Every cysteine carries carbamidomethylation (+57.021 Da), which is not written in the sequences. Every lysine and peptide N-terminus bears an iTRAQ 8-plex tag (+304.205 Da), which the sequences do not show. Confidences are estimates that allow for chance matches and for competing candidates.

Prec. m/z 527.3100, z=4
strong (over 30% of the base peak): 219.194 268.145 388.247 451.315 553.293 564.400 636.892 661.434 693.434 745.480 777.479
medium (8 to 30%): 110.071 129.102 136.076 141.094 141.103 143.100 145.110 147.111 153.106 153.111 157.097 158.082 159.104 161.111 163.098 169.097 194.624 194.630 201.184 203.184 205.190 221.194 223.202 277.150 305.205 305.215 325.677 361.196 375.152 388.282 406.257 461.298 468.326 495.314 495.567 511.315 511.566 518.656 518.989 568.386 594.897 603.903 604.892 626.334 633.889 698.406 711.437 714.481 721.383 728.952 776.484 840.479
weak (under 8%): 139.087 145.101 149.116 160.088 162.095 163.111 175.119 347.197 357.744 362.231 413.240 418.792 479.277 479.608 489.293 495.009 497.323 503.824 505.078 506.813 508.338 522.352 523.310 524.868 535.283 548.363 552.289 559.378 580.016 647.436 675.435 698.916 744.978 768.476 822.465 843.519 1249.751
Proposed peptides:
* TM[Oxidation]PALKEM[Oxidation]LK (99%)
Elemental formula: C72[13C]21H164N21[15N]3O25S2 | Error: -11.7 ppm | Explained intensity: 47% | Order not fixed by the main ion series: none
What each peak is: cleaved tag = 305.215 | b1 = 406.257 | y1 = 451.315 | b2-64 = 489.293 | precursor-64^4 = 511.315 | precursor-64^4 isotope = 511.566 | y8^3 = 518.656 | y8^3 isotope = 518.989 | b2-18 = 535.283 | b2 = 553.293 | y2 = 564.400 | y5-64^2 = 604.892 | b6^2 = 633.889 | y5^2 = 636.892 | y3-64 = 647.436 | y6-64^2 = 661.434 | LKE internal = 675.435 | y6^2 = 693.434 | b7^2 = 698.406 | b7^2 isotope = 698.916 | y3 = 711.437 | PALK internal = 714.481 | b4 = 721.383 | y7^2 = 728.952 | y8-64^2 = 745.480 | y8-18^2 = 768.476 | y4-64 = 776.484 | y8^2 = 777.479 | y4-18 = 822.465 | y4 = 840.479 | PALKE internal = 843.519 | b6-17 = 1249.751

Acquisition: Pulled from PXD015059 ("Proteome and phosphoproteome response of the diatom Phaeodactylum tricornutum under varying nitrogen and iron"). The sample was obtained from Phaeodactylum tricornutum. Sample conditions: material: cells; fraction: fraction 3. The instrument in this experiment was LTQ Orbitrap Velos.